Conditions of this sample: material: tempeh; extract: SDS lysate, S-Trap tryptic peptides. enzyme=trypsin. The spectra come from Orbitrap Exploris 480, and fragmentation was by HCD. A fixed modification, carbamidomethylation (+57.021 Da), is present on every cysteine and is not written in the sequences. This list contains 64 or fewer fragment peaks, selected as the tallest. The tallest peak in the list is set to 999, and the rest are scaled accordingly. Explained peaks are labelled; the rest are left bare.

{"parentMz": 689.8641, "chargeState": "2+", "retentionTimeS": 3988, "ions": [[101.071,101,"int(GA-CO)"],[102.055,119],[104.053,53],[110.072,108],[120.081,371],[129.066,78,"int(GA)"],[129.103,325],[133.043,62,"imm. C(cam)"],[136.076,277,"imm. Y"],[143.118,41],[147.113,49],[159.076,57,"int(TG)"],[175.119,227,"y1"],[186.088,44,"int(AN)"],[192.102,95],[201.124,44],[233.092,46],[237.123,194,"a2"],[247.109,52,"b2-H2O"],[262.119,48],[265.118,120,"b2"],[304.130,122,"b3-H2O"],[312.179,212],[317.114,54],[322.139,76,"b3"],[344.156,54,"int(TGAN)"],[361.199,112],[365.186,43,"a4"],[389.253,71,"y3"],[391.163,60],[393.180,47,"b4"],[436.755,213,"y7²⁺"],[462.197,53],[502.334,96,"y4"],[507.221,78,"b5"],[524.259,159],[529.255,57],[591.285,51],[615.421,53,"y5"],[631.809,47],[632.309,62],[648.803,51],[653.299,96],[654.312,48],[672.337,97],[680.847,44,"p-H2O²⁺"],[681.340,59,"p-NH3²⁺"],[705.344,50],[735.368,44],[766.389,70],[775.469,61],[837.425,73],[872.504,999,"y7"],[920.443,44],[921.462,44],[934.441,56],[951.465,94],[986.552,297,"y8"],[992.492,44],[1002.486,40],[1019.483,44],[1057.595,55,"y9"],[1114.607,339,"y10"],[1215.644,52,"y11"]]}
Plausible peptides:
* YTGANPCILTIR: 99%
PTMs: only the fixed ones; Chemical formula: C60H99N17O18S; Mass error: +4.5 ppm; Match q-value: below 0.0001; Measured neutral mass: 1377.714 Da; Order taken from the database: P6-C7, T10-I11